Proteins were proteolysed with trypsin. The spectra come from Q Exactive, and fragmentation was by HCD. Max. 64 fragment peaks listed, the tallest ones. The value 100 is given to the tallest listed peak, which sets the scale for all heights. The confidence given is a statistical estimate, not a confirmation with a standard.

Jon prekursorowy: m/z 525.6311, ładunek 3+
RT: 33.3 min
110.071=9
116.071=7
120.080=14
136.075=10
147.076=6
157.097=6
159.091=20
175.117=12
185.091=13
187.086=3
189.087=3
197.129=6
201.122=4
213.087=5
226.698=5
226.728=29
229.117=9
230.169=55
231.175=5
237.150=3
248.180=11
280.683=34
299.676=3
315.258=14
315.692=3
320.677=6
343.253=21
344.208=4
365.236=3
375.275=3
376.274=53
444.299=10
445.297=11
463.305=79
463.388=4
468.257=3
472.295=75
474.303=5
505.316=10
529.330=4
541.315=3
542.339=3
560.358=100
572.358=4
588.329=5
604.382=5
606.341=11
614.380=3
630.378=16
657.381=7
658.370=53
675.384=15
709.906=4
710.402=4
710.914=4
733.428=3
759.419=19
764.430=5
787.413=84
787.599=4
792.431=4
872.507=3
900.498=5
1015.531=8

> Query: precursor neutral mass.
1573.871 Da = 3 × (m/z − 1.00728).

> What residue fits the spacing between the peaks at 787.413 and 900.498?
Here the gap is 113.085, a match for leucine or isoleucine (L/I) with its residue mass of 113.084.

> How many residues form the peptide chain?
A total of 9 residues.

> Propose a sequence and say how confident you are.
1. (+229.16)-LEWEIDPSK(+229.16) [firm]

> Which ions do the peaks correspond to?
y3 (560.358), b4 (787.413), y2 (463.305), b2 (472.295), tag ion (230.169), b3 (658.370), y1 (376.274), y3^2 (280.683), b1 (343.253), W immonium (159.091), a4 (759.419), a3 (630.378), y4 (675.384), a1 (315.258), internal-PS (185.091), y2-H2O (445.297), a2 (444.299), internal-ID (229.117), b6 (1015.531), y4-H2O (657.381), internal-PS-CO (157.097), b5 (900.498), internal-DP (213.087), tag ion 13C (231.175), internal-ID-CO (201.122), a5 (872.507), y3-H2O (542.339)

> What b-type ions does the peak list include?
b1, b2, b3, b4, b5 and b6.